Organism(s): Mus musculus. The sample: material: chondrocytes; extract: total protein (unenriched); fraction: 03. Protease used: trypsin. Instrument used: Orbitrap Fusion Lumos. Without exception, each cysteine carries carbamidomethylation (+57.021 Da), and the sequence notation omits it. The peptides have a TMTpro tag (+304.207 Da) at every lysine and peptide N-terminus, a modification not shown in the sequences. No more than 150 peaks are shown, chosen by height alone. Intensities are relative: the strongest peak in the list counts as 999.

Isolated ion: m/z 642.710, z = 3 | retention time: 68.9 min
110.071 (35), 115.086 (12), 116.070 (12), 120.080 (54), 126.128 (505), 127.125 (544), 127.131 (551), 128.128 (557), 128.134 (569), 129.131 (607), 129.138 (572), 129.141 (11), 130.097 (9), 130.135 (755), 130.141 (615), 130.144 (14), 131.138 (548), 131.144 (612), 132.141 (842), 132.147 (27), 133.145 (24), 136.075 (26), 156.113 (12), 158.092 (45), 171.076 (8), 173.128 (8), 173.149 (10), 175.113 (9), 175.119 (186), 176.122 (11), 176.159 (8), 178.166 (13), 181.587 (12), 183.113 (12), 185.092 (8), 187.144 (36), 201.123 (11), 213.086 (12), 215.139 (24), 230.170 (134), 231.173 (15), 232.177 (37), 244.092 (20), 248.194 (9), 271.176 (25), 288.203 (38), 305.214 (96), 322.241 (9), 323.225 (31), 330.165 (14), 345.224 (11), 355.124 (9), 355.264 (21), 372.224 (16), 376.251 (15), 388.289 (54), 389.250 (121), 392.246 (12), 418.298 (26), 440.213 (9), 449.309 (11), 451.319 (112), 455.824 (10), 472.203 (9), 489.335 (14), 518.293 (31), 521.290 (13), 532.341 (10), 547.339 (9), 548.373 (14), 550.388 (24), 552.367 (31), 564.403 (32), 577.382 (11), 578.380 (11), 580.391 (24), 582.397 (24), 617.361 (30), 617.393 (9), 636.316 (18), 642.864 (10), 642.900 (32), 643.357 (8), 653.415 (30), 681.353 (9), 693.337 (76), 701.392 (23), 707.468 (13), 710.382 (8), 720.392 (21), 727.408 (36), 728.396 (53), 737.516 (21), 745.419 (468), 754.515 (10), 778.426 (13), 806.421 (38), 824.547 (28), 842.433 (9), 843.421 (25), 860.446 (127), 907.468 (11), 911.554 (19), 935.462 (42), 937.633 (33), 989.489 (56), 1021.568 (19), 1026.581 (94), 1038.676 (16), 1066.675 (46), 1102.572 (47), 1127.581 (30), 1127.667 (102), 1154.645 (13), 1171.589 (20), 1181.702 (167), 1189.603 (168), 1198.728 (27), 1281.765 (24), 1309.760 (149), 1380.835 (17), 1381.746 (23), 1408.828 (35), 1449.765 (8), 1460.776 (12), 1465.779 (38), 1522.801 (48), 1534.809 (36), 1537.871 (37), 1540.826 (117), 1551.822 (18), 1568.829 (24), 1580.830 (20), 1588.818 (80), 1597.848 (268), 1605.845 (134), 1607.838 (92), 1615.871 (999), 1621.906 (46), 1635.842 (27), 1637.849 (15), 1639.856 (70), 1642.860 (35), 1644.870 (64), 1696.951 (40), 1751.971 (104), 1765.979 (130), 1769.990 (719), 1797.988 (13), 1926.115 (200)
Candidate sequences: {"KSLEDQVETLR": 0.99}
Chemical formula: C71[13C]14H146N18[15N]4O27 | Theoretical neutral mass: 1925.1079 Da | Intensity explained: 66% | Bonds covered: 10 of 10 | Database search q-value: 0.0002 | Measured neutral mass: 1925.108 Da
Peak annotations:
126.128: reporter
127.125: reporter
127.131: reporter
128.128: reporter
128.134: reporter
129.131: reporter
129.138: reporter
129.141: reporter
130.135: reporter
130.141: reporter
130.144: reporter
131.138: reporter
131.144: reporter
132.141: reporter
132.147: reporter
133.145: reporter
158.092: y1-NH3+
175.119: y1+
176.122: y1+ isotope
271.176: y2-NH3+
288.203: y2+
305.214: cleaved tag
330.165: internal SLE
372.224: y3-NH3+
389.250: y3+
472.203: internal EDQV
518.293: y4+
617.361: y5+
727.408: y6-H2O+
728.396: y6-NH3+
737.516: b1+
745.419: y6+
824.547: b2+
842.433: y7-H2O+
843.421: y7-NH3+
860.446: y7+
937.633: b3+
989.489: y8+
1038.676: a4+
1066.675: b4+
1102.572: y9+
1171.589: y10-H2O+
1181.702: b5+
1189.603: y10+
1281.765: a6+
1309.760: b6+
1380.835: a7+
1408.828: b7+
1537.871: b8+
1926.115: precursor+